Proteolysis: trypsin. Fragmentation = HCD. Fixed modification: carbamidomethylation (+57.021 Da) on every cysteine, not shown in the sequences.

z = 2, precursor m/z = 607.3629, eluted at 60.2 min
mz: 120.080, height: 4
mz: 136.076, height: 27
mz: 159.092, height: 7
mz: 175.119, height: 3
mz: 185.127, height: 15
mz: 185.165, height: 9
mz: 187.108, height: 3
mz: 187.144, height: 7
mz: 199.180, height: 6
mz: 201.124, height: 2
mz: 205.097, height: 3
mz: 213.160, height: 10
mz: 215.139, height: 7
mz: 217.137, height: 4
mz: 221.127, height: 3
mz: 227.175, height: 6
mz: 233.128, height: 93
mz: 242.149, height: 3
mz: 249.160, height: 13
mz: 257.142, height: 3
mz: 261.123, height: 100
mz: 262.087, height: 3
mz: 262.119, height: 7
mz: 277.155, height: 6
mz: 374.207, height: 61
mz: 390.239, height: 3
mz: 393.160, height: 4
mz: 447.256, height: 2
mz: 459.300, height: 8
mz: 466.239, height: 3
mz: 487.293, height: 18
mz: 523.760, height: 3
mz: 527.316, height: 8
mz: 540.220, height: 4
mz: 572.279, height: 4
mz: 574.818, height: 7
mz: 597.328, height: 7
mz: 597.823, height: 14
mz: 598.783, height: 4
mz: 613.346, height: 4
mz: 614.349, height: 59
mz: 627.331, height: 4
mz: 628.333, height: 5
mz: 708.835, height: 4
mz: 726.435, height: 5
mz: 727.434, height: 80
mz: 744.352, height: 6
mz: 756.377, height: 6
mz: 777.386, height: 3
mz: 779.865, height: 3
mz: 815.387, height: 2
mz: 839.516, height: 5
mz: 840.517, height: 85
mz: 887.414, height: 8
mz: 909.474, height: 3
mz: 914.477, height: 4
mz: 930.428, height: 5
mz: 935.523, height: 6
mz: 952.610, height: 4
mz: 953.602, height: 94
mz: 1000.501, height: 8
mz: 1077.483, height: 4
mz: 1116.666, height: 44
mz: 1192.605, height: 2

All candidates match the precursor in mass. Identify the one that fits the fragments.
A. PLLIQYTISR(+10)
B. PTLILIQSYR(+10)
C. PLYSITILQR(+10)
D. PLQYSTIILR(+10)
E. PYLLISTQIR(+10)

E
Series b and y, matched ions: 3 for A, 2 for B, 4 for C, 2 for D and 10 for E.

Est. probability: 99%
Peaks accounted for: b(2) (261.123), y(8) (953.602), a(2) (233.128), y(7) (840.517), y(6) (727.434), b(3) (374.207), y(5) (614.349), y(9) (1116.666), imm Y (136.076), b(4) (487.293), y(1) (185.127), int. YL-CO (249.160), a(4) (459.300), y(4) (527.316), y(5)-NH3 (597.328), int. LL-CO (199.180), int. YL (277.155), int. LL (227.175), int. YLL (390.239), int. QI (242.149), int. IS (201.124)